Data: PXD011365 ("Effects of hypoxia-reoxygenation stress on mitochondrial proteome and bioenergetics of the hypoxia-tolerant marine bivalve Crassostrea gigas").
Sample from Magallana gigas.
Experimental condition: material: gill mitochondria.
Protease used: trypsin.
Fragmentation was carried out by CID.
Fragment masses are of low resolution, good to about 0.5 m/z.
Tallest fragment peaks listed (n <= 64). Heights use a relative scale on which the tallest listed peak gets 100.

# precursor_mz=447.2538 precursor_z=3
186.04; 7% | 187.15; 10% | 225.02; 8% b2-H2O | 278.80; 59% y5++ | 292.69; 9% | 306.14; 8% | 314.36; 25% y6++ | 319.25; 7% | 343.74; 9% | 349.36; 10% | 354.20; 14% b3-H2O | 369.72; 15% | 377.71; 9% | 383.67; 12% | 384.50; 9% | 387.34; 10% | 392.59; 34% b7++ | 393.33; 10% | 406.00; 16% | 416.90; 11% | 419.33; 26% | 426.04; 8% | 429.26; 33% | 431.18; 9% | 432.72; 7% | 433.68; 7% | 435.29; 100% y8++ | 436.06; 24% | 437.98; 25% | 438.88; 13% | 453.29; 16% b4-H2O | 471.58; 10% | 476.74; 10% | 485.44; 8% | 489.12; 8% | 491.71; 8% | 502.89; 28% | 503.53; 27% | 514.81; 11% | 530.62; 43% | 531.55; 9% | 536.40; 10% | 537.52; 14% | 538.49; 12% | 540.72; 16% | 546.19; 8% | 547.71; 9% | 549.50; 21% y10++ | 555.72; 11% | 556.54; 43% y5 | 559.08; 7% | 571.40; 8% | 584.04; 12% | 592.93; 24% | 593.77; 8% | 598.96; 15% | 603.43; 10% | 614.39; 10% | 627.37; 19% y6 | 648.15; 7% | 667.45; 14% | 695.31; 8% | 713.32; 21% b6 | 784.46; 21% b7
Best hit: EIEVIEAPIQAK
Confidence in the match: 90%
PTMs: none | Molecular formula: C60H102N14O20 | Bonds covered: 4 of 11 | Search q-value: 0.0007 | Residues whose order the peaks leave open: E1-I2, E3-V4, I5-E6, P8-K12